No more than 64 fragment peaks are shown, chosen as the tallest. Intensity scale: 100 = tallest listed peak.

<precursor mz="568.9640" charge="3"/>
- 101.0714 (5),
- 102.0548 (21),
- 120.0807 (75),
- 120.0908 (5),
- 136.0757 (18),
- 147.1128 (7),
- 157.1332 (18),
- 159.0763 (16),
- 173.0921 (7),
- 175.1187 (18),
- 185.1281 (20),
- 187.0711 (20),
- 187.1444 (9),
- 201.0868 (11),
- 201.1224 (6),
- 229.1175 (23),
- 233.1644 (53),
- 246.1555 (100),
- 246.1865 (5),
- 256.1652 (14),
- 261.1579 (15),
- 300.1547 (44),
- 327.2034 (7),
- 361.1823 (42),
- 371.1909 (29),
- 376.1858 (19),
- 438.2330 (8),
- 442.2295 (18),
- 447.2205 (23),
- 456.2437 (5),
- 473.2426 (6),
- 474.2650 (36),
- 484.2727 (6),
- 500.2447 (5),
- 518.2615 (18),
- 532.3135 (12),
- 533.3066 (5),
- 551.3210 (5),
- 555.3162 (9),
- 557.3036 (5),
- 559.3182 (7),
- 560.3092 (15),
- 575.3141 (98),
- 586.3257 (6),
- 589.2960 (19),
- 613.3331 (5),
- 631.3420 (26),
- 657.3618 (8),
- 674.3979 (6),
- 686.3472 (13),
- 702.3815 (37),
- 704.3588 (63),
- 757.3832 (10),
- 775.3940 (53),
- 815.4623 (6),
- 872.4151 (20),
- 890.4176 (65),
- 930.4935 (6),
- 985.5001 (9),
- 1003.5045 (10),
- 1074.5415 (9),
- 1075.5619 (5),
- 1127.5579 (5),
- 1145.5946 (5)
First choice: FLDALAALDAETLDAR (0.99)
Formula: C75H121N19O26
Error: -1.7 ppm
Explained intensity: 85%
Order not shown by the fragments: F1-L2
Fragment assignments: 175.1187 y1 | 246.1555 y2 | 361.1823 y3 | 474.2650 y4 | 575.3141 y5 | 704.3588 y6 | 775.3940 y7 | 890.4176 y8 | 1003.5045 y9 | 1074.5415 y10 | 261.1579 b2 | 376.1858 b3 | 447.2205 b4 | 560.3092 b5 | 631.3420 b6 | 702.3815 b7 | 815.4623 b8 | 930.4935 b9 | 557.3036 y5-H2O | 686.3472 y6-H2O | 757.3832 y7-H2O | 872.4151 y8-H2O | 985.5001 y9-H2O | 1127.5579 y11-H2O | 613.3331 b6-H2O | 233.1644 a2 | 532.3135 a5 | 157.1332 int(AL-CO) | 159.0763 int(DA-CO) | 173.0921 int(AE-CO) | 185.1281 int(AL) | 187.0711 int(DA) | 201.0868 int(AE) | 201.1224 int(LD-CO) | 229.1175 int(LD) | 256.1652 int(ALA) | 300.1547 int(LDA) | 327.2034 int(ALAA) | 371.1909 int(DALA) | 102.0548 imm E | 120.0807 imm F

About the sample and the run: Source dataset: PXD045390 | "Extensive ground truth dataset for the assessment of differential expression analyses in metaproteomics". Proteolysis: trypsin. Acquisition details: instrument Orbitrap Exploris 480, fragmentation HCD.